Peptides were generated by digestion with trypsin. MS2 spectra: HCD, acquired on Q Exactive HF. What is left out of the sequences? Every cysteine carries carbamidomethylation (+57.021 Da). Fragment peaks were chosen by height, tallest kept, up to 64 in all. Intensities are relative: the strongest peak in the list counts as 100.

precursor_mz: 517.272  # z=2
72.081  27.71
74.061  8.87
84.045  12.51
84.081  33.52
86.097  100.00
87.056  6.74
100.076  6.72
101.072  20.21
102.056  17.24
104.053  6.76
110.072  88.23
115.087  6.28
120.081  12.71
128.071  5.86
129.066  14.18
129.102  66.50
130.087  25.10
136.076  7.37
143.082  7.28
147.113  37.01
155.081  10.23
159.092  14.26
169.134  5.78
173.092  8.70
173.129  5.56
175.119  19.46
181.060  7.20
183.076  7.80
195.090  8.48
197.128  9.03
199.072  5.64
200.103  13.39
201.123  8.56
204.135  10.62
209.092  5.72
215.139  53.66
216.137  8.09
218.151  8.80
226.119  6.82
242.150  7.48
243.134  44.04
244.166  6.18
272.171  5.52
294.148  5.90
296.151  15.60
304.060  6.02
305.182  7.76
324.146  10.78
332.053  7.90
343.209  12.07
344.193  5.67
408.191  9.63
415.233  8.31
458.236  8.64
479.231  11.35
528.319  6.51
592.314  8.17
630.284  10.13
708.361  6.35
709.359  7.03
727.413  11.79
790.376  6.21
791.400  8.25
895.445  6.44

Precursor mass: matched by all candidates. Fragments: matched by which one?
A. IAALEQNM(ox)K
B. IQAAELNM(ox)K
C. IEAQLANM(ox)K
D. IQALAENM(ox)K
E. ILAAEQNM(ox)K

It is C, IEAQLANM(ox)K.

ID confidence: firm, 99%
Peak annotations:
  84.05 immonium E-H2O
  84.08 immonium K-NH3
  86.10 immonium L/I
  87.06 immonium N
  101.07 immonium Q
  102.06 immonium E
  104.05 immonium M
  129.10 y1-H2O
  130.09 y1-NH3
  147.11 y1
  215.14 a2
  243.13 b2
  294.15 y2
  344.19 y3-CH4SO
  408.19 y3
  415.23 y4-CH4SO
  479.23 y4
  592.31 y5
  727.41 y7-CH4SO
  791.40 y7